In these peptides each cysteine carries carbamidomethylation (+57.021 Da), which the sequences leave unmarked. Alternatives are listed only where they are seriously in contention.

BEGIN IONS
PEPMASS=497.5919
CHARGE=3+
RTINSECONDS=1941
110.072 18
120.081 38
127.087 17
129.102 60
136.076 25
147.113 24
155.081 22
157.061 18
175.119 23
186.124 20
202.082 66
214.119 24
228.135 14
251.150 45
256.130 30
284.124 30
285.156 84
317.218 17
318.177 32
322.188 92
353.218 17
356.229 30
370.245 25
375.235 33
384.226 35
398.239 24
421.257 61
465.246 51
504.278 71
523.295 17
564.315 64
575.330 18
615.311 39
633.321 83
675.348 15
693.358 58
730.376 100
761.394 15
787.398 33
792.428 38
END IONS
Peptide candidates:
- IHAVPGEGPEELSR - 99%
Modifications: none
Elemental formula: C64H103N19O22
Explained intensity: 46%
Protein: Type-4 uracil-DNA glycosylase (FUT82_09590, A0A0B7GY91)
Location: 93-106
Peak assignments: 175.119 = y1 +R, 375.235 = y3 +LS, 504.278 = y4 +E, 633.321 = y5 +E, 730.376 = y6 +P, 787.398 = y7 +G, 251.150 = b2 +IH, 322.188 = b3 +A, 421.257 = b4 +V, 575.330 = b6 +PG, 761.394 = b8 +EG, 615.311 = b12(2+), 127.087 = internal PG-CO, 155.081 = internal PG, 284.124 = internal PGE, 110.072 = imm H

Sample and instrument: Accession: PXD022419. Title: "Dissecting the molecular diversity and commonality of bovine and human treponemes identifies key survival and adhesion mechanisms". Conditions of this sample: organism: Treponema phagedenis; material: cell pellet. Protease: trypsin. The instrument was Q Exactive.